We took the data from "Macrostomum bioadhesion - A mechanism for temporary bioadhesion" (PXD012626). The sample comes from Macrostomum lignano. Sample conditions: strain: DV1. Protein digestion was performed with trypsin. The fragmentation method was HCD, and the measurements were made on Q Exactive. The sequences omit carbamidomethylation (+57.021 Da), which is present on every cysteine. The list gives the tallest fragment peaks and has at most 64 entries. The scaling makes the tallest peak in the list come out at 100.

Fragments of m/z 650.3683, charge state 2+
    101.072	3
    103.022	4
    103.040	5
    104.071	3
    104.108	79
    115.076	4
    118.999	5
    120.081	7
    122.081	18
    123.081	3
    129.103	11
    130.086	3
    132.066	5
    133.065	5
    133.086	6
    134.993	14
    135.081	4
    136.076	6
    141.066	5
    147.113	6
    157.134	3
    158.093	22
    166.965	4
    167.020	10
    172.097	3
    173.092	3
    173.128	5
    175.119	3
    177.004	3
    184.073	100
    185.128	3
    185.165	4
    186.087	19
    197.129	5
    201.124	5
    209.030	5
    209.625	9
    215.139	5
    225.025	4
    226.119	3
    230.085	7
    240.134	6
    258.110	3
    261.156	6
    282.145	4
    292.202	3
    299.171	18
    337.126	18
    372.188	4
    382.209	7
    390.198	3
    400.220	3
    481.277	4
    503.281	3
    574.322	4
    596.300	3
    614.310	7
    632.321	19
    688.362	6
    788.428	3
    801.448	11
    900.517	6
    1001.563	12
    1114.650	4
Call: NALTVLNALENK
Confidence: 0.99
Modifications: none; Monoisotopic mass: 1298.7194 Da; Observed mass: 1298.722 Da; Order taken from the database: N1-A2
Peak identities: 129.10: y1-18, 130.09: y1-17, 147.11: y1, 158.09: a2, 186.09: b2, 261.16: y2, 282.15: b3-17, 299.17: b3, 372.19: y3-18, 382.21: b4-18, 390.20: y3, 400.22: b4, 481.28: b5-18, 503.28: y4, 574.32: y5, 688.36: y6, 801.45: y7, 900.52: y8, 1001.56: y9, 1114.65: y10